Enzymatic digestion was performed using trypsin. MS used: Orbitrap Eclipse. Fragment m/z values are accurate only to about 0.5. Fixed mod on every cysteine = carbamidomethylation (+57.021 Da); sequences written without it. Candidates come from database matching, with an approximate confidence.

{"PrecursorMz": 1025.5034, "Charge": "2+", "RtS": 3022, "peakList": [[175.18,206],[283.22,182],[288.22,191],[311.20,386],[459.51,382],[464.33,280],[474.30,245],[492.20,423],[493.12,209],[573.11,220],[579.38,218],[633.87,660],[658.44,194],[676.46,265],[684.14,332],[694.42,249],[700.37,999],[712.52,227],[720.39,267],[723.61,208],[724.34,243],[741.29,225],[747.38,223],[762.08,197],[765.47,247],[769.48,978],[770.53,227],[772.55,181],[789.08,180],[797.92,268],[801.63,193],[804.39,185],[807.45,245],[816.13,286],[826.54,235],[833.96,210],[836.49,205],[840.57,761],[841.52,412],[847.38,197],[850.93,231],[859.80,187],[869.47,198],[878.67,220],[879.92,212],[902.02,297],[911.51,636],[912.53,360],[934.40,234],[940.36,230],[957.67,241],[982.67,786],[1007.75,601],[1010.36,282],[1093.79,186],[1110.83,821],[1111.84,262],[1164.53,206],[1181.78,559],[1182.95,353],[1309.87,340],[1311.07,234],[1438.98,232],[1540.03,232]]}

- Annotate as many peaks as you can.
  {"175.18": "y1", "283.22": "a2", "288.22": "y2", "311.20": "b2", "492.20": "y10^2+", "694.42": "y6-H2O", "712.52": "y6", "724.34": "b6-NH3", "741.29": "b6", "769.48": "y7", "840.57": "y8", "841.52": "y8 isotope", "869.47": "b7", "911.51": "y9", "912.53": "y9 isotope", "940.36": "b8", "982.67": "y10", "1110.83": "y11", "1111.84": "y11 isotope", "1181.78": "y12", "1182.95": "y12 isotope", "1309.87": "y13", "1311.07": "y13 isotope", "1438.98": "y14", "1540.03": "y15"}

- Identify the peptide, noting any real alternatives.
  FYAETEQAQAAAGPQQALR
Probability: 0.99

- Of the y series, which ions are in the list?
  y1, y2, y6, y7, y8, y9, y10, y11, y12, y13, y14 and y15.

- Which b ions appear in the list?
  b2, b6, b7 and b8.